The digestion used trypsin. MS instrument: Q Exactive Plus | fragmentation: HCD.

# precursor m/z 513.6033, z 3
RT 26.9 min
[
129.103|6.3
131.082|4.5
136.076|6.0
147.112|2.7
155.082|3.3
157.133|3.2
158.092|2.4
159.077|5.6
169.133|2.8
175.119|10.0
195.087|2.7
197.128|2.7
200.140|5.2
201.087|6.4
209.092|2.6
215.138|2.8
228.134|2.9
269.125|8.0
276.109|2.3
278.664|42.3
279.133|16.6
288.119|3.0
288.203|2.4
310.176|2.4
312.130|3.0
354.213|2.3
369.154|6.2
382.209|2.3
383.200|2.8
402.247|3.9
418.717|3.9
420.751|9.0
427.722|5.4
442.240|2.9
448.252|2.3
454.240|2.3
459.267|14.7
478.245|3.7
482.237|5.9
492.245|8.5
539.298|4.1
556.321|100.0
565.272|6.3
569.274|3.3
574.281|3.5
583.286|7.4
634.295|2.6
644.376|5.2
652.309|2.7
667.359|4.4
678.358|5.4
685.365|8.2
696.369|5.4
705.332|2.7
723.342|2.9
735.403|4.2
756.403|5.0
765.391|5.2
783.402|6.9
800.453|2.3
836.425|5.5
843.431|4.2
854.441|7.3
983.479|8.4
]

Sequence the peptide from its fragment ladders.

Charge 3+ and m/z 513.6033 put the neutral mass of the precursor at 1537.788 Da.

y ladder (C-terminus first), start = water + proton (19.018):
y1 175.119: +156.101 = R
y2 288.203: +113.084 = L/I
y3 402.247: +114.044 = N
y4 459.267: +57.020 = G
y5 556.321: +97.054 = P
y6 685.365: +129.044 = E
y7 756.403: +71.038 = A
y8 843.431: +87.028 = S
Subtracting the last y ion from MH+: 695.36 = an open gap

Reading from the N-terminal end, the b series starts at a proton (1.007):
b ion 312.130: +311.123 = an open gap
b ion 369.154: +57.024 = G
b ion 482.237: +113.083 = L/I
b ion 583.286: +101.049 = T
b ion 696.369: +113.083 = L/I
b ion 783.402: +87.033 = S
b ion 854.441: +71.039 = A
b ion 983.479: +129.038 = E

Result: [gap 311.123]GLTLSAEPGNLR, incomplete where a mass is shown. Mass does not tell L from I, so L stands for either.

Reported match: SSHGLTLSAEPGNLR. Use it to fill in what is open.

SSH accounts for the 311.123 gap (calc. 311.123).
Calculated mass 1537.785 Da; observed 1537.788 Da.

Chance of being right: 99%
Interpreted peaks: 175.12 y1; 288.20 y2; 402.25 y3; 459.27 y4; 556.32 y5; 278.66 y5²⁺; 685.37 y6; 756.40 y7; 843.43 y8; 312.13 b3; 369.15 b4; 482.24 b5; 583.29 b6; 696.37 b7; 783.40 b8; 854.44 b9; 427.72 b9²⁺; 983.48 b10; 492.25 b10²⁺; 158.09 y1-NH3; 442.24 y4-NH3; 539.30 y5-NH3; 667.36 y6-H2O; 565.27 b6-H2O; 678.36 b7-H2O; 765.39 b8-H2O; 383.20 b8-H2O²⁺; 836.43 b9-H2O; 418.72 b9-H2O²⁺; 454.24 a5; 131.08 SA-CO internal; 155.08 PG internal; 159.08 SA internal; 195.09 HG internal; 197.13 LT-H2O internal; 200.14 NL-CO internal; 201.09 AE internal; 215.14 LT internal; 228.13 NL internal; 269.13 PGN internal; 288.12 SAE internal; 382.21 PGNL internal